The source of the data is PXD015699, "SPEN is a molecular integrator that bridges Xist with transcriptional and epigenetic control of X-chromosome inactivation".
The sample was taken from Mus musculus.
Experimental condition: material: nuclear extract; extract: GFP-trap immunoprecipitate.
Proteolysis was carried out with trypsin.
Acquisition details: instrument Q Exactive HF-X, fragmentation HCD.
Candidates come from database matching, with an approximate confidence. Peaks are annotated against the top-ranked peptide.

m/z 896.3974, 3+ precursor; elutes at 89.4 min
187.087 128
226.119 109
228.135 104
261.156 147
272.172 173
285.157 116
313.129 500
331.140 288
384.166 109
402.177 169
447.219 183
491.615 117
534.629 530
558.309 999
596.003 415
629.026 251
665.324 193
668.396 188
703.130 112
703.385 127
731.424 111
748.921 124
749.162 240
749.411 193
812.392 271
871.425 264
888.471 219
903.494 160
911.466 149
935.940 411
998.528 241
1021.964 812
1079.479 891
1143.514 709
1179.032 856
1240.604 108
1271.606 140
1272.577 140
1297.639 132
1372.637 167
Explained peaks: 871.425 = y13^2, 935.940 = y14^2 +E, 1021.964 = y16^2 +GD, 1079.479 = y17^2 +D, 1143.514 = y18^2 +Q, 1179.032 = y19^2 +A, 331.140 = b3 +GSW, 402.177 = b4 +A, 313.129 = b3-H2O, 384.166 = b4-H2O
First choice: GSWAQDGDESWMQREVWMSVFR
Confidence in the match: fairly confident
Could also be: none in contention
PTMs: none; Elemental formula: C118H167N33O36S2; Monoisotopic mass: 2686.1693 Da; Matched intensity: 44%; Bonds covered: 6 of 21; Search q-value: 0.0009; Source protein: Lysine-specific demethylase 2A (Kdm2a, P59997); Position in protein: 881-902; Taxon: Mus musculus; Measured neutral mass: 2686.170 Da